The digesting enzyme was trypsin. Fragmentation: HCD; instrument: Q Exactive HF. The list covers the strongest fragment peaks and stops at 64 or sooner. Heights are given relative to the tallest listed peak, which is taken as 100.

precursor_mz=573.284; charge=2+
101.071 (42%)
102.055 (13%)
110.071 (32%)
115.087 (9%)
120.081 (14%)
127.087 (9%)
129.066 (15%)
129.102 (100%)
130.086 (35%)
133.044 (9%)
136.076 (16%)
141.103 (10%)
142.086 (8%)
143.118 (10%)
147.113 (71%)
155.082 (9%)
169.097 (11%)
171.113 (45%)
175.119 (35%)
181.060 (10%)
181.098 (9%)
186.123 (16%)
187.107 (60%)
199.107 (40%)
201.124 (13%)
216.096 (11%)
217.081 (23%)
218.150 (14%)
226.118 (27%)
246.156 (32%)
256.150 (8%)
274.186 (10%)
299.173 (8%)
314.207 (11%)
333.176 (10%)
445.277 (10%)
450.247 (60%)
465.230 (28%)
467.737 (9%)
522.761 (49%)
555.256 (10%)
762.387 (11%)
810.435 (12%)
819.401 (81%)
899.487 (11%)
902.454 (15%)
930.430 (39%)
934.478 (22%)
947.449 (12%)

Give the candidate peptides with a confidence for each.
TPQGAMDNLAK [0.99]

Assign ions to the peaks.
101.071 -> Q immonium | 129.066 -> internal-GA | 129.102 -> y(1)-H2O | 130.086 -> y(1)-NH3 | 147.113 -> y(1) | 171.113 -> a(2) | 181.098 -> b(2)-H2O | 199.107 -> b(2) | 201.124 -> y(2)-NH3 | 218.150 -> y(2) | 226.118 -> internal-PQ | 299.173 -> a(3) | 314.207 -> y(3)-NH3 | 445.277 -> y(4) | 465.230 -> y(9)-H2O²⁺ | 522.761 -> y(10)²⁺ | 762.387 -> y(7) | 819.401 -> y(8) | 930.430 -> y(9)-NH3